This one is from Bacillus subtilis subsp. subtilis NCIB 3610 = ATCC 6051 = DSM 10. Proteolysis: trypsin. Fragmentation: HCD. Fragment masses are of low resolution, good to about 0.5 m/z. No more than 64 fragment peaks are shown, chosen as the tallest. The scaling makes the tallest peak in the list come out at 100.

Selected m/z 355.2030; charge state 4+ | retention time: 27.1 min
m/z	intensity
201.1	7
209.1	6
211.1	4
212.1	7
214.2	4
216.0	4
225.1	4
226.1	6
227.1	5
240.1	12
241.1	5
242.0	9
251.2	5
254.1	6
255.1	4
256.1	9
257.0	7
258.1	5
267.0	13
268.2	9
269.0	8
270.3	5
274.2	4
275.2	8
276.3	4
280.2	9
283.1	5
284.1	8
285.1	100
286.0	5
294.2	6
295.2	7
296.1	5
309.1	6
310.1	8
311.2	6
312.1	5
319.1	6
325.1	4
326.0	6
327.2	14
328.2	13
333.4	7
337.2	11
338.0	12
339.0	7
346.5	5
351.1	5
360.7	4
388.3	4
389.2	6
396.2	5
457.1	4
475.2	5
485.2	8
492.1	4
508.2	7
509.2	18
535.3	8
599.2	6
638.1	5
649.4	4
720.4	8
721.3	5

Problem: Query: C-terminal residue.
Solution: Lysine, symbol K.

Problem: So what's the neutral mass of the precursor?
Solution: Computed: 1416.783 Da. Method: (m/z − 1.00728) × 4.

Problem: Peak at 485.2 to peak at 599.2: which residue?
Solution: The gap amounts to 114.0; the matching residue is asparagine (N) at residue mass 114.0.

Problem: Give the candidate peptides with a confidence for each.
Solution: RQAENVANFLKK (confident)

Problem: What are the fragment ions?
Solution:
y2: 275.2
b2: 285.1
y6(2+): 360.7
y3: 388.3
b4: 485.2
y4: 535.3
b5: 599.2
y5: 649.4
y6: 720.4
y6 M+1: 721.3

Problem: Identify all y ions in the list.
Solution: y2, y3, y4, y5 and y6.

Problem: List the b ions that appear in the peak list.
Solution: b2, b4 and b5.

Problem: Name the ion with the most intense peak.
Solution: m/z 285.1 is assigned as b2, that is, the first 2 residues (RQ), charge 1+.